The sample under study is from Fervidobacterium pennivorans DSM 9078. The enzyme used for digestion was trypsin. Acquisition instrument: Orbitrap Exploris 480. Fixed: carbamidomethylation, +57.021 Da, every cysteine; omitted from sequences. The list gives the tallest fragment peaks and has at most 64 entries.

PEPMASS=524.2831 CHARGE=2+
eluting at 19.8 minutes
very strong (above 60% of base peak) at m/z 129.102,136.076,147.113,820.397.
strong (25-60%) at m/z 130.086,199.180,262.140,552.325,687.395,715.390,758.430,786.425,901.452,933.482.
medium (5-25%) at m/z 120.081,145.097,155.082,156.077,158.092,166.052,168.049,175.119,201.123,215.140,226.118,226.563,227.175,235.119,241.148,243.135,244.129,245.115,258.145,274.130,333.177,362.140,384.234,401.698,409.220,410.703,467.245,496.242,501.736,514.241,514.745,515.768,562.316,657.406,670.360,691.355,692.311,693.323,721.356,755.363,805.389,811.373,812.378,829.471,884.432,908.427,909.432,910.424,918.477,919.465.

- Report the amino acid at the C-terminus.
  K (lysine).

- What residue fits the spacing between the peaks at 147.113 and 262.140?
  With a residue mass of 115.027, aspartate (D) matches the gap of 115.027.

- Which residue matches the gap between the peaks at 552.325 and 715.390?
  The residue mass of tyrosine (Y) is 163.063, which matches the gap of 163.065.

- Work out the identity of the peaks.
  129.10 [y1-H2O], 130.09 [y1-NH3], 136.08 [imm Y], 147.11 [y1], 226.12 [GPA internal], 241.15 [b5++], 244.13 [y2-H2O], 245.12 [y2-NH3], 262.14 [y2], 333.18 [y3], 384.23 [b4], 496.24 [y4], 515.77 [precursor-NH3++], 552.33 [b6], 687.40 [a7], 715.39 [b7], 721.36 [y7], 758.43 [a8], 786.43 [b8], 884.43 [b9-NH3], 901.45 [b9]

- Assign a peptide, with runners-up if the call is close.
  RGIGPAYADK
Match confidence: 0.99

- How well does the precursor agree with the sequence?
  The deviation from the calculated m/z of 524.2827 is +0.7 ppm.

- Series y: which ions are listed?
  y1, y2, y3, y4 and y7.